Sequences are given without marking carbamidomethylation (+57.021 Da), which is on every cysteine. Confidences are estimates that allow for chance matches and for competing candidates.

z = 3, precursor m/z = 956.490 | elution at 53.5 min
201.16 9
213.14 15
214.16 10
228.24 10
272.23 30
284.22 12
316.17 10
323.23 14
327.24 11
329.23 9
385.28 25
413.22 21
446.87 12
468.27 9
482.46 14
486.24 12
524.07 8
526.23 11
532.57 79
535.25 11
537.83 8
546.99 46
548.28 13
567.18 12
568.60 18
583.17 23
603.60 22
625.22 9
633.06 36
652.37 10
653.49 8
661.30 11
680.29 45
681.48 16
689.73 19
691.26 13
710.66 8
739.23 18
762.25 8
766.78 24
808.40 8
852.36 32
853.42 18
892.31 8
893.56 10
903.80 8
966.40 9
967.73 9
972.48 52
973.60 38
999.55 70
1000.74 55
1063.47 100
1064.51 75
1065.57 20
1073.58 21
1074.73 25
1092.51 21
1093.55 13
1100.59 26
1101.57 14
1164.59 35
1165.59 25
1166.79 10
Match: GDPPKEDLPDAEIVNLTPGTM[Oxidation]LYLPR
Posterior probability: 0.99
Monoisotopic mass: 2866.4423 Da; Intensity explained: 39%; Cleavages seen: 10 of 25; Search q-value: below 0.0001; Source protein: Uncharacterized protein YxbC (yxbC, P46327); Protein positions: 195-220
Ion assignments:
y(2) 272.23
y(3) 385.28
y(9)^2 or b(10)^2 532.57
y(4) 548.28
b(12)^2 633.06
y(5) 661.30
b(13)-H2O^2 680.29
b(7) or b(14)^2 739.23
y(6) 808.40
b(8) 852.36
b(8) 13C 853.42
y(8) 966.40
y(18)-H2O^2 999.55
y(9) 1063.47
y(10) 1164.59
y(10) 13C 1165.59

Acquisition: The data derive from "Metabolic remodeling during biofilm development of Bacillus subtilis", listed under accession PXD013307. Species: Bacillus subtilis subsp. subtilis NCIB 3610 = ATCC 6051 = DSM 10. Experimental condition: strain: NCIB 3610; material: pellicle biofilm cells; time: 32 h. Proteolytic enzyme: trypsin. Fragmentation mode: HCD. Fragment masses are of low resolution, good to about 0.5 m/z.